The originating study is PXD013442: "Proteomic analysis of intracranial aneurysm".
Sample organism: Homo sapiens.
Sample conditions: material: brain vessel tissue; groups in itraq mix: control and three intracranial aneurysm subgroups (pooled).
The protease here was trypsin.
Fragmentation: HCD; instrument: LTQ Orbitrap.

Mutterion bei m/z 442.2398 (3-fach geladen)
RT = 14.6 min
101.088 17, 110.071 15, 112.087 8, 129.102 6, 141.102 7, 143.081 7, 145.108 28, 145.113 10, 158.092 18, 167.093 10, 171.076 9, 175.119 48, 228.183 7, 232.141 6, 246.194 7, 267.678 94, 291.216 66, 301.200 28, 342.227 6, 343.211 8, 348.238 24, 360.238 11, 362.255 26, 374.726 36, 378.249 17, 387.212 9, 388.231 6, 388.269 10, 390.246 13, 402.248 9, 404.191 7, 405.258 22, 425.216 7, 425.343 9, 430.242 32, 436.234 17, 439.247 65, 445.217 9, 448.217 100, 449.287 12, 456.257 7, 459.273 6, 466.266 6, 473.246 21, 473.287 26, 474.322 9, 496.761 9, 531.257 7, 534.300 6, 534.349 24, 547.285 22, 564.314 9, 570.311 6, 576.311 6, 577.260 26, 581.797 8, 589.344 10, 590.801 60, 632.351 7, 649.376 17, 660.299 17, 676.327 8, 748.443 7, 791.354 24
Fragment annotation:
112.087 imm R-NH3
145.108 cleaved tag
158.092 y1-NH3
175.119 y1
232.141 b1
267.678 y3²⁺
342.227 internal-SK[+144.1021]-H2O
360.238 internal-SK[+144.1021]
374.726 y5²⁺
430.242 y6-H2O²⁺
436.234 precursor-H2O³⁺
439.247 y6²⁺
448.217 b3
496.761 y7²⁺
534.349 y3
547.285 y8²⁺
577.260 b4
632.351 y4-NH3
649.376 y4
676.327 b5
748.443 y5
791.354 b6
Call: [+144.1021]-STDEVDSK[+144.1021]R [good]
Modifications: an iTRAQ 4-plex tag on the N-terminus and an iTRAQ 4-plex tag on K8
Precursor error: +7.7 ppm
Bond coverage: 7 of 8
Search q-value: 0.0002
Source protein: Spectrin beta chain, non-erythrocytic 1 (SPTBN1, Q01082)
Protein's organism: Homo sapiens
Order not shown by the fragments: S7-K8